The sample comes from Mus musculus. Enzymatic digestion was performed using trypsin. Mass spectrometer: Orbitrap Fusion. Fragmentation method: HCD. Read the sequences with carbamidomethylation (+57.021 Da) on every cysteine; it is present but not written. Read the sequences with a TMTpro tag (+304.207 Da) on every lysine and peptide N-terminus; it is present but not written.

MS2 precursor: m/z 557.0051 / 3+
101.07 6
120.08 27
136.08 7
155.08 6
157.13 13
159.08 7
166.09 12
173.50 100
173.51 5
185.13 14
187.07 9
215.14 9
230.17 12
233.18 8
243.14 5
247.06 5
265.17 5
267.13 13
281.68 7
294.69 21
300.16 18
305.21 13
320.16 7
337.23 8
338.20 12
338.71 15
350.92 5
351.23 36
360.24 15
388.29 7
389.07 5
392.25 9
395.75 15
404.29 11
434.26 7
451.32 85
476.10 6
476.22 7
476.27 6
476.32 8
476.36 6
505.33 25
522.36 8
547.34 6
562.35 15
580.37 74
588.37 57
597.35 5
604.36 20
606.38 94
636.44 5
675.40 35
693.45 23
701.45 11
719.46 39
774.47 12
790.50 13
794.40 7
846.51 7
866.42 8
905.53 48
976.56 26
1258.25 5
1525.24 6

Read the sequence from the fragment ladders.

Taking the precursor at m/z 557.0051 with its charge of 3+, we get a neutral mass of 1667.993 Da.

y fragments, read from the C-terminus, starting with one water and one proton (19.018):
y1 451.32: +432.30 = K(+304.21)
y2 580.37: +129.05 = E
y3 693.45: +113.08 = L/I
From the final y ion to the whole peptide (MH+): 975.55 = an unassigned stretch

For the b series, read from the N-terminus and start from a proton (1.007):
b1 392.25: +391.24 = S with the terminal +304.21
b2 505.33: +113.08 = L/I
b3 606.38: +101.05 = T
b4 719.46: +113.08 = L/I
b5 790.50: +71.04 = A
b6 905.53: +115.03 = D
b7 976.56: +71.03 = A
From the final b ion to the full peptide (MH+, water subtracted): 674.43 = an unassigned stretch

Match: SLTLADALEK, calculated mass 1667.995 Da. These steps cannot tell L from I.

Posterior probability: 0.99
Annotated peaks: LA-CO internal at 157.13 | AD-CO internal at 159.08 | LA internal at 185.13 | AD internal at 187.07 | LT internal at 215.14 | LE internal at 243.14 | y2-H2O++ at 281.68 | LAD internal at 300.16 | intact tag at 305.21 | b1+ at 392.25 | y1+ at 451.32 | b2+ at 505.33 | y2-H2O+ at 562.35 | y2+ at 580.37 | b3-H2O+ at 588.37 | b3+ at 606.38 | y3+ at 693.45 | b4-H2O+ at 701.45 | b4+ at 719.46 | b5+ at 790.50 | b6+ at 905.53 | b7+ at 976.56